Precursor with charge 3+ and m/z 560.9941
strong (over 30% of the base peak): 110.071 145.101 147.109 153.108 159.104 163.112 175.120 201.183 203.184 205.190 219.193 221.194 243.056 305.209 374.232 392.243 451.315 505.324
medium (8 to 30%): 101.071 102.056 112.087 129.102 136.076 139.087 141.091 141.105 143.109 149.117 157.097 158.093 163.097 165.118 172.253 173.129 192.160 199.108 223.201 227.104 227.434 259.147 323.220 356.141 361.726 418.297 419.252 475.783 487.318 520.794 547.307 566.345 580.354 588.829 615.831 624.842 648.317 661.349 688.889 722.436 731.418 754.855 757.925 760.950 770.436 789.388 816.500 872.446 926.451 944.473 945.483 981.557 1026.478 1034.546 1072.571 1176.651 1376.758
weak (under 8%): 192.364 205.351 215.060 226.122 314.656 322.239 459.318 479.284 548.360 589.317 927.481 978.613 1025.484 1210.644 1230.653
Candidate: [+304.2054]-SLPELDRDK[+304.2054] [probable, 90%]
Formula: C59[13C]14H125N19[15N]2O23; Backbone bonds with an ion: 6 of 8; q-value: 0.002; Order not fixed by the main ion series: P3-E4, L5-D6
Fragment ions:
- imm(E), 102.056
- imm(R-17), 112.087
- cleaved tag, 305.209
- y_3(2+), 361.726
- b_1, 392.243
- y_1, 451.315
- y_5(2+), 475.783
- b_2-18, 487.318
- b_2, 505.324
- y_2, 566.345
- y_7(2+), 588.829
- b_8(2+), 615.831
- y_3, 722.436
- b_4, 731.418
- y_7, 1176.651
- b_8, 1230.653

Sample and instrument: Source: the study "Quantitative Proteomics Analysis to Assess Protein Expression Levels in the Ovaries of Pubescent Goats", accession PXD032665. Organism(s): Capra hircus. Sample conditions: strain: Anhui white goat; material: ovary; itraq mix: prepubertal and pubertal ovaries. Digestion was done with trypsin. The instrument was Q Exactive HF.